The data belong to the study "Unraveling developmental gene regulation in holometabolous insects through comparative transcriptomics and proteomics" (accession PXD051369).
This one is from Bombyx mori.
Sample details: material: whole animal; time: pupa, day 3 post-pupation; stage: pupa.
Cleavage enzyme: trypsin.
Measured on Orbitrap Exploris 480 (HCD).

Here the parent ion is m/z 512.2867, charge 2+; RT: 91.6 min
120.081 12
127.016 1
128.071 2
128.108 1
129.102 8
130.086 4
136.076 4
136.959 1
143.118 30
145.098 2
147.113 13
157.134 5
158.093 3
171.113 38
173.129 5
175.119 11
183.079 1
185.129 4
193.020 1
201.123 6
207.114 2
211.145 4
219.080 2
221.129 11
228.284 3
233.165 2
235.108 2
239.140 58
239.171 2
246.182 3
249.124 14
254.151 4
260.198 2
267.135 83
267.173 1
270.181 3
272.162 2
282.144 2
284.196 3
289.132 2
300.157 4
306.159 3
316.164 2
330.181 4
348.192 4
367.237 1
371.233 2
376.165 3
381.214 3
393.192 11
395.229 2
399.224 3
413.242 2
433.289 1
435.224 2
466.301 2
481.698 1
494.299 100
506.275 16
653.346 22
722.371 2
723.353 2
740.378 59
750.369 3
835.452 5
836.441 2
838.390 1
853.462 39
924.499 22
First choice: VALSFISMR
Probability correct: 99%
Other possibilities: none
Modifications: none | Molecular formula: C46H78N12O12S | Monoisotopic mass: 1022.5583 Da | Taxon: Bombyx mori | Order not shown by the fragments: none
Interpreted peaks:
ion	m/z
y(1)	175.12
y(2)	306.16
y(3)	393.19
y(4)	506.28
y(5)	653.35
y(6)	740.38
y(7)	853.46
y(8)	924.50
b(2)	171.11
b(3)	284.20
b(4)	371.23
y(1)-17	158.09
y(2)-17	289.13
y(3)-17	376.17
y(6)-18	722.37
y(6)-17	723.35
y(7)-18	835.45
y(7)-17	836.44
a(2)	143.12
internal AL-28	157.13
internal LS-28	173.13
internal AL	185.13
internal LS	201.12
internal SF-28	207.11
internal SM	219.08
internal SF	235.11
internal ALS-18	254.15
internal ALS	272.16
internal LSF-18	330.18
internal LSF	348.19
internal SFIS	435.22
imm(F)	120.08